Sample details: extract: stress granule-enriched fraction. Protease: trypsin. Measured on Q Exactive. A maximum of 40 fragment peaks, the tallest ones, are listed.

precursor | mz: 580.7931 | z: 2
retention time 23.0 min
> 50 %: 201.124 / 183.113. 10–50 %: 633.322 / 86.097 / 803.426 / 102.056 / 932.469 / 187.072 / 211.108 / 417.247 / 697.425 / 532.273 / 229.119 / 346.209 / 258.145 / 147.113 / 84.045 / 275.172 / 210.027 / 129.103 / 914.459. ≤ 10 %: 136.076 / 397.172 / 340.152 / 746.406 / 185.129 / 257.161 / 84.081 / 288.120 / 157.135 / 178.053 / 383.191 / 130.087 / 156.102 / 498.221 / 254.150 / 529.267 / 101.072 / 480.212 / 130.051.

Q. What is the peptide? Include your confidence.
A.
* EVEGLTDAAQK, confident, 99%

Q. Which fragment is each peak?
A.
201.12  a2
633.32  y6
86.10  immonium L/I
803.43  y8
102.06  a1
932.47  y9
187.07  EG internal
211.11  b2-H2O
417.25  y4
532.27  y5
229.12  b2
346.21  y3
258.15  y2-NH3
147.11  y1
84.05  immonium E-H2O
275.17  y2
129.10  y1-H2O
914.46  y9-H2O
397.17  b4-H2O
340.15  b3-H2O
746.41  y7
257.16  y2-H2O
84.08  immonium K-NH3
288.12  TDA internal
130.09  y1-NH3
101.07  immonium Q

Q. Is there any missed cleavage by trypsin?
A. No, none.

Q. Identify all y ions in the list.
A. y1, y2, y3, y4, y5, y6, y7, y8 and y9.

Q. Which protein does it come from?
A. protein disulfide-isomerase (FUG_LOCUS122192, A0A2H3HTR9, Gibberella zeae), residues 293 to 303.